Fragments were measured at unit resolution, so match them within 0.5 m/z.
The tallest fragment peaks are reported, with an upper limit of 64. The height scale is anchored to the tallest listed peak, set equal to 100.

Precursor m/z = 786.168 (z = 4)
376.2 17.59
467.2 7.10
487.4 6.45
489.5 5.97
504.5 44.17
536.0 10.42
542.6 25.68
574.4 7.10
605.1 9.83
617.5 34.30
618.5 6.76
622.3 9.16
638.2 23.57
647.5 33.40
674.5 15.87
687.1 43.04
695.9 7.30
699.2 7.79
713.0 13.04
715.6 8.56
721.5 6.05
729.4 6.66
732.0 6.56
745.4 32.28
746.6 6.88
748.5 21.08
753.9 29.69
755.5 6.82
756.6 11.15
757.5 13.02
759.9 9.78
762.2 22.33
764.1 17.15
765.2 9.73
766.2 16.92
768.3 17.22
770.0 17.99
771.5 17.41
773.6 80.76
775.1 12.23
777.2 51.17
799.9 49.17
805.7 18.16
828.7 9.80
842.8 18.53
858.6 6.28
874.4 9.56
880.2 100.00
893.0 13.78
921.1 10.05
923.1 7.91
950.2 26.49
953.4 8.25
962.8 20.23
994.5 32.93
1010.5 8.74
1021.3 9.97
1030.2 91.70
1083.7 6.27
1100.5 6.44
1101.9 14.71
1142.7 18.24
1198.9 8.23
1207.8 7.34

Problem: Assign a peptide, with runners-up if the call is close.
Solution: [+229.1629]-GK[+229.1629]EYINAYEEENC[+57.0215]PQLQLQK[+229.1629]
How sure: near certain
Other possibilities: nothing close

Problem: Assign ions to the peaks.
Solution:
- y1, 376.2
- y2, 504.5
- y3, 617.5
- y4, 745.4
- y5, 858.6
- y7, 1083.7
- y7++, 542.6
- b3, 773.6
- b9++, 764.1
- b10++, 828.7
- b11++, 893.0
- b12++, 950.2
- b13++, 1030.2
- b15++, 1142.7
- y2-NH3, 487.4
- b3-H2O, 755.5
- b13-H2O++, 1021.3
- y3 13C, 618.5
- y4 13C, 746.6

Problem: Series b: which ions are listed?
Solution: b3, b9, b10, b11, b12, b13 and b15.

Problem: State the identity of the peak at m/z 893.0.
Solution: mz=893.0; ion=b11++; description=the first 11 residues (GKEYINAYEEE), charge 2+

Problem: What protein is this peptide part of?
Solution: Lysine--tRNA ligase, mitochondrial (MSK1, P32048), residues 485 to 504.